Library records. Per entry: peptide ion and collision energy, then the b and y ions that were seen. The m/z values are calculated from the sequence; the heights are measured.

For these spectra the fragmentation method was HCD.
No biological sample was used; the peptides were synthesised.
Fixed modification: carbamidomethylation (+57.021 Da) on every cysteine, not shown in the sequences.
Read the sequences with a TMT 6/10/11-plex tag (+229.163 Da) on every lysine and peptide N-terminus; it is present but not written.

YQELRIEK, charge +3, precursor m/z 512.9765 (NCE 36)
253.163 666 y2^2; 376.276 1666 y1; 393.234 1000 b1; 444.297 9999 y5^2; 460.264 1333 b5^2; 505.318 2666 y2; 521.292 1666 b2; 572.848 666 y7^2; 581.327 666 b7^2; 618.402 2333 y3;
650.335 5331 b3; 763.419 666 b4

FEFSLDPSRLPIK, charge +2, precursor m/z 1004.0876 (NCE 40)
376.276 2300 y1; 377.239 1899 b1; 489.360 300 y2; 506.281 3100 b2; 520.345 3701 y7^2; 586.413 4199 y3; 653.350 1300 b3; 654.843 100 b9^2; 699.497 1000 y4; 740.382 1600 b4;
853.466 600 b5; 855.598 300 y5; 968.493 5097 b6; 1039.682 9999 y7; 1154.709 300 y8; 1354.826 400 y10; 1501.894 300 y11; 1631.899 200 b12

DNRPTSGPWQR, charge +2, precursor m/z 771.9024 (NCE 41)
175.119 8998 y1; 303.178 700 y2; 345.197 3401 b1; 459.240 600 b2; 479.251 800 b7^2; 527.778 1100 b8^2; 586.310 800 y4; 599.807 9999 y10^2; 615.341 1200 b3; 620.817 600 b9^2;
643.331 1600 y5; 684.847 1200 b10^2; 730.363 1600 y6; 831.411 800 y7; 928.464 7699 y8; 957.495 700 b7; 1240.627 400 b9

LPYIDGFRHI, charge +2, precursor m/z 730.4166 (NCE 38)
269.161 2199 y2; 343.254 9999 b1; 425.262 200 y3; 440.307 300 b2; 559.293 300 y9^2; 596.340 2400 b8^2; 603.370 1000 b3; 629.352 8900 y5; 664.869 500 b9^2; 716.454 500 b4;
744.379 1000 y6; 831.481 2600 b5; 857.463 700 y7; 888.503 500 b6; 1020.526 700 y8; 1035.571 400 b7; 1117.579 7699 y9

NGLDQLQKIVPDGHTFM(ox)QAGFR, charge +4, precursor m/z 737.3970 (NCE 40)
175.119 3034 y1; 322.187 225 y2; 344.213 1011 b1; 379.209 899 y3; 401.235 1349 b2; 450.246 1349 y4; 487.232 225 y8^2; 514.319 2810 b3; 578.305 1686 y5; 629.346 6293 b4;
658.711 337 b14^3; 678.406 9999 b8^2; 692.393 562 b15^3; 734.948 7753 b9^2; 757.404 5170 b5; 784.482 8090 b10^2; 870.488 2023 b6; 872.408 1236 y7; 890.522 4045 b12^2; 919.033 2585 b13^2;
973.456 1011 y8; 998.547 1910 b7; 1379.616 449 y12

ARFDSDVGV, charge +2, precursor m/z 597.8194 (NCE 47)
118.086 1999 y1; 175.108 1800 y2; 301.207 1200 b1; 360.206 8398 b4^2; 403.722 1100 b5^2; 457.308 500 b2; 461.235 9999 b6^2; 510.769 200 b7^2; 539.280 200 b8^2; 604.377 200 b3;
719.404 1000 b4; 806.436 300 b5; 921.463 1899 b6

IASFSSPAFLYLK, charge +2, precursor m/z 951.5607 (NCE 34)
343.254 9501 b1; 376.276 9999 y1; 414.291 6899 b2; 489.360 5800 y2; 501.323 5297 b3; 540.836 200 y7^2; 648.392 3501 b4; 652.423 5698 y3; 735.424 4099 b5; 765.507 2400 y4;
822.456 5200 b6; 912.576 1800 y5; 919.509 200 b7; 983.613 500 y6; 990.546 1800 b8; 1080.666 5400 y7; 1137.614 2400 b9; 1167.698 1800 y8; 1250.698 2099 b10; 1254.729 2099 y9;
1401.798 900 y10; 1413.762 1200 b11; 1488.830 1200 y11; 1526.846 800 b12; 1559.867 1800 y12

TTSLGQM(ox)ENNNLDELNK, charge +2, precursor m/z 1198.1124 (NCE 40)
331.218 5600 b1; 376.276 6699 y1; 432.266 3701 b2; 490.319 5898 y2; 519.298 9999 b3; 603.403 4599 y3; 632.382 4299 b4; 689.403 4399 b5; 732.445 6801 y4; 817.462 4199 b6;
847.472 3100 y5; 960.556 1100 y6; 1074.599 900 y7

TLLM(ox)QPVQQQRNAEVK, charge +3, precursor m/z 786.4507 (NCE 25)
376.276 5000 y1; 475.344 5000 y2; 763.436 9999 y11^2; 900.983 5000 y13^2; 942.004 5000 b14^2

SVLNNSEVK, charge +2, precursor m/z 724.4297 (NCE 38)
317.202 5898 b1; 376.276 9999 y1; 416.271 5297 b2; 475.344 3899 y2; 529.355 3501 b3; 604.387 1700 y3; 643.398 2099 b4; 691.419 2500 y4; 757.441 1800 b5; 805.462 1899 y5;
844.473 900 b6; 919.505 2900 y6; 973.515 3100 b7; 1032.589 2099 y7; 1072.584 1200 b8; 1131.657 700 y8

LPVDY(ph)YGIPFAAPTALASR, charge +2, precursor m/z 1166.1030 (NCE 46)
175.119 3798 y1; 262.151 1300 y2; 333.188 1300 y3; 343.254 9999 b1; 429.246 600 y9^2; 440.307 1400 b2; 446.272 900 y4; 517.309 1100 y5; 539.375 800 b3; 618.357 200 y6;
654.402 3401 b4; 715.410 1899 y7; 786.447 800 y8; 857.484 600 y9; 897.432 500 b5; 1004.552 300 y10; 1060.495 200 b6; 1101.605 2199 y11; 1117.517 800 b7; 1230.601 300 b8;
1271.711 400 y13; 1434.774 200 y14

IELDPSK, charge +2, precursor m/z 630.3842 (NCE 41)
343.254 2199 b1; 376.276 2099 y1; 463.308 900 y2; 472.297 3501 b2; 560.361 9999 y3; 585.381 900 b3; 675.387 600 y4; 700.408 5698 b4; 788.472 300 y5; 884.493 100 b6;
917.514 400 y6

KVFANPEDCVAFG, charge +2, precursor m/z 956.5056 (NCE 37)
223.108 1000 y2; 294.145 100 y3; 558.352 1000 b6^2; 587.428 2500 b1; 622.874 3000 b7^2; 680.387 9999 b8^2; 686.497 1300 b2; 760.403 2800 b9^2; 809.937 300 b10^2; 833.565 1200 b3;
845.455 200 b11^2; 904.602 1100 b4; 1018.645 3401 b5; 1244.740 200 b7; 1359.767 400 b8

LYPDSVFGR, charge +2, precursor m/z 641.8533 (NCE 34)
175.119 1800 y1; 232.140 400 y2; 343.254 5898 b1; 379.209 400 y3; 389.198 200 y7^2; 506.318 4499 b2; 565.309 9999 y5; 680.336 300 y6; 718.397 5497 b4; 777.389 3899 y7;
805.429 1700 b5; 904.498 1700 b6; 940.452 2900 y8; 1051.566 600 b7; 1108.588 800 b8